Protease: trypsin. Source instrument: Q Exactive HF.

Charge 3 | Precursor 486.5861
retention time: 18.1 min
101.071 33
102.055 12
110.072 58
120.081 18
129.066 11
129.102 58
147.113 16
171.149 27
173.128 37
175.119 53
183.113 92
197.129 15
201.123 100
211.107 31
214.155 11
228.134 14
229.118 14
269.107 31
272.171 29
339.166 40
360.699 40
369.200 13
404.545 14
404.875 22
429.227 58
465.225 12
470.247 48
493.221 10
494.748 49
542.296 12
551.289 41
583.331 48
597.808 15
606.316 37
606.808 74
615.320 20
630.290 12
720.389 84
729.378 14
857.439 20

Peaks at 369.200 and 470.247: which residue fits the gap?
The spacing comes out at 101.047. That corresponds to threonine (T), residue mass 101.048.

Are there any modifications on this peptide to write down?
No, nothing to report.

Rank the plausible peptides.
EVQIMHHLTGHR, 99%

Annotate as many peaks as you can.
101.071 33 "immonium Q"
102.055 12 "a1"
110.072 58 "immonium H"
120.081 18 "n/a"
129.066 11 "n/a"
129.102 58 "n/a"
147.113 16 "n/a"
171.149 27 "n/a"
173.128 37 "n/a"
175.119 53 "y1"
183.113 92 "n/a"
197.129 15 "n/a"
201.123 100 "a2"
211.107 31 "b2-H2O"
214.155 11 "n/a"
228.134 14 "internal VQ"
229.118 14 "b2"
269.107 31 "internal MH"
272.171 29 "n/a"
339.166 40 "b3-H2O"
360.699 40 "y6²⁺"
369.200 13 "y3"
404.545 14 "n/a"
404.875 22 "n/a"
429.227 58 "y7²⁺"
465.225 12 "n/a"
470.247 48 "y4"
493.221 10 "n/a"
494.748 49 "n/a"
542.296 12 "n/a"
551.289 41 "y9²⁺"
583.331 48 "y5"
597.808 15 "n/a"
606.316 37 "y10-H2O²⁺"
606.808 74 "y10-NH3²⁺"
615.320 20 "y10²⁺"
630.290 12 "n/a"
720.389 84 "y6"
729.378 14 "p²⁺"
857.439 20 "n/a"

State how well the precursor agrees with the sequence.
theoretical_mz=486.5859; error=+0.5 ppm.

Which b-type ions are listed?
b2.

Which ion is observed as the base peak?
It is a2 at m/z 201.123: the first 2 residues (EV), charge 1+, minus CO.